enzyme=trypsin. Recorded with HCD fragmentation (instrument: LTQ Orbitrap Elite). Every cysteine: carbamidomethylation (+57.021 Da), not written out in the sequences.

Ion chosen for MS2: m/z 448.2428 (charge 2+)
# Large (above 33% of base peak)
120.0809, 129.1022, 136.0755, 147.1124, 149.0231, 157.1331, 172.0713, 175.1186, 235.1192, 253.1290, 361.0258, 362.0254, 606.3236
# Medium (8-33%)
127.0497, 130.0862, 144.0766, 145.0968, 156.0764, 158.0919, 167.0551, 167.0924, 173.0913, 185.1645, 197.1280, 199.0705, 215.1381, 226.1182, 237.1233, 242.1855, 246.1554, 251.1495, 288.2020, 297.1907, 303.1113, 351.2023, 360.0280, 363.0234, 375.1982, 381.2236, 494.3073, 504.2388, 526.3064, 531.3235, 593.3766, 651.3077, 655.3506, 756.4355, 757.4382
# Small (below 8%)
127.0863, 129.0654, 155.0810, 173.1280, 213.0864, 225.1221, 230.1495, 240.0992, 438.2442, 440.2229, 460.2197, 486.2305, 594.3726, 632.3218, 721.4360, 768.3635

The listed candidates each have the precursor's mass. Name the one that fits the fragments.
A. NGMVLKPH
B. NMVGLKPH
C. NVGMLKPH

Candidate A: NGMVLKPH. The matched b and y ions number 8 for A, 4 for B and 4 for C.

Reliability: near certain
What each peak is:
m/z 156.0764: y_1+
m/z 253.1290: y_2+
m/z 381.2236: y_3+
m/z 494.3073: y_4+
m/z 593.3766: y_5+
m/z 297.1907: y_5++
m/z 172.0713: b_2+
m/z 303.1113: b_3+
m/z 235.1192: y_2-H2O+
m/z 144.0766: a_2+